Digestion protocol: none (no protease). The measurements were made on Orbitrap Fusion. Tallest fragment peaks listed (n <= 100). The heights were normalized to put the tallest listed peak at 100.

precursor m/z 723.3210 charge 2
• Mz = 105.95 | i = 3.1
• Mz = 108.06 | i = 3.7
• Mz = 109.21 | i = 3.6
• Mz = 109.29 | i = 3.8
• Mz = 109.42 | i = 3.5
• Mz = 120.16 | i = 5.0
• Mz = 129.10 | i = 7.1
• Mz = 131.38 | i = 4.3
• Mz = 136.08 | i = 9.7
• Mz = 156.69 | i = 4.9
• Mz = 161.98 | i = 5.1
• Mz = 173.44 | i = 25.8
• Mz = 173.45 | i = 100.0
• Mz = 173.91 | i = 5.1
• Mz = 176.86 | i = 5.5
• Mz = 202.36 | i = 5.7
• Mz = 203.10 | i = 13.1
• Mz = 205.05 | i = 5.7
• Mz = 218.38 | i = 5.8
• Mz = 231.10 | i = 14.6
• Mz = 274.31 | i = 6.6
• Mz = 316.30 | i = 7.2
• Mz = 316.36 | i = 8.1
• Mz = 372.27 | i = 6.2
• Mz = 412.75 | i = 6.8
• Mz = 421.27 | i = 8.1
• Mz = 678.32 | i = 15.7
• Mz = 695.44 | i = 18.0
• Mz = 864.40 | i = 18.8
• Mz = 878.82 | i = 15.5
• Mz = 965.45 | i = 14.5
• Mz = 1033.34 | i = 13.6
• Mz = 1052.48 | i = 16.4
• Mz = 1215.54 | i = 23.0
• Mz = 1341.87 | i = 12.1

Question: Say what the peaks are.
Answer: 678.32 [y5] | 864.40 [y6] | 965.45 [y7] | 1052.48 [y8] | 1215.54 [y9] | 231.10 [b2] | 203.10 [a2] | 136.08 [Imm-Y]

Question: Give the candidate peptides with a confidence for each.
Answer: TEYSTWTESRW
P(correct): 99%

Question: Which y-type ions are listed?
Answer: y5, y6, y7, y8 and y9.

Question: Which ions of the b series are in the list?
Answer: b2.

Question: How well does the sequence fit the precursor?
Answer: The calculated m/z comes out at 723.3202, for an error of +1.1 ppm.